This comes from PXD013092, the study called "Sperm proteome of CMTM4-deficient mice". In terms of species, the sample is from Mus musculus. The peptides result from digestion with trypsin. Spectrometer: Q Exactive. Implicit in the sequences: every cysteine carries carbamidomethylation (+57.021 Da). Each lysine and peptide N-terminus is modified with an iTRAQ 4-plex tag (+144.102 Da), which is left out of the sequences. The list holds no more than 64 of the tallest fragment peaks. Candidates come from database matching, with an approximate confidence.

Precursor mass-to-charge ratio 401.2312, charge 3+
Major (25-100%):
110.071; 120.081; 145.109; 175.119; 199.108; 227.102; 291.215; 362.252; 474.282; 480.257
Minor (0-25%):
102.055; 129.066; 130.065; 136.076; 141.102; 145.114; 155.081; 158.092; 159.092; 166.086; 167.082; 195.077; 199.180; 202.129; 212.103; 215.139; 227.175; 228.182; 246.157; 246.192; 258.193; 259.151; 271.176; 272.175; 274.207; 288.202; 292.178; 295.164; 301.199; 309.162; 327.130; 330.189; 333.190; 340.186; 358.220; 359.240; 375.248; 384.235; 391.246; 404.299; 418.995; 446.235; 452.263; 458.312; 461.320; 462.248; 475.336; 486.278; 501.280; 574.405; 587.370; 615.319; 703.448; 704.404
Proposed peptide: NVQELWLR [almost certain]
Modifications: only the fixed ones
Elemental formula: C52[13C]3H88N15[15N]O14
Calculated monoisotopic mass: 1200.6737 Da
Matched intensity: 26%
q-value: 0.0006
Source protein: Enoyl-CoA delta isomerase 1, mitochondrial (Eci1, P42125)
Species: Mus musculus
Observed mass: 1200.672 Da
Order not fixed by the main ion series: none
Marked peaks: immonium E = 102.055 | cleaved tag = 145.109 | y1-NH3 = 158.092 | immonium W = 159.092 | y1 = 175.119 | b1 = 259.151 | y2-NH3 = 271.176 | y2 = 288.202 | b2 = 358.220 | y3 = 474.282 | b3 = 486.278 | y4 = 587.370 | b4 = 615.319